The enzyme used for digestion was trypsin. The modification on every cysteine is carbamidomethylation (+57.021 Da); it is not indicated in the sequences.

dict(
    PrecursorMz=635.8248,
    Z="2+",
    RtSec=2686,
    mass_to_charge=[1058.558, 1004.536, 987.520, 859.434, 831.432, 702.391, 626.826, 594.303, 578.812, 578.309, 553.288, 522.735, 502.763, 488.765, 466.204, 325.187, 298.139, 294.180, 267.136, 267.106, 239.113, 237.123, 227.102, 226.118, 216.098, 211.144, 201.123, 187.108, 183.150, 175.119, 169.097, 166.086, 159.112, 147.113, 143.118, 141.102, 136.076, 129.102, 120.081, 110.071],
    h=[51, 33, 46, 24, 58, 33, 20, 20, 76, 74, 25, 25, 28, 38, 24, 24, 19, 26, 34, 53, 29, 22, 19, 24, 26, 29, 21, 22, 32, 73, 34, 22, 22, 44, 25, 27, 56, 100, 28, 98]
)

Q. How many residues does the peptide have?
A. Number of residues: 11.

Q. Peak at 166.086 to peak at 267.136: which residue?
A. They sit 101.050 apart, and that matches threonine (T) (residue mass 101.048).

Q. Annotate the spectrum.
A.
mz,ion
166.086,y1
267.136,y2
267.106,b2
466.204,b4
594.303,b5
1004.536,b9
502.763,b9^2
553.288,b10^2
987.520,y9-NH3
239.113,a2
626.826,parent-H2O^2
298.139,int. PEA
110.071,immonium H
120.081,immonium F

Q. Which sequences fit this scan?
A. HEAQKPEALTF (very strong, 99%)

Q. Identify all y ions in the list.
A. y1 and y2.

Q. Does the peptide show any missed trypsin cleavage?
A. None were missed.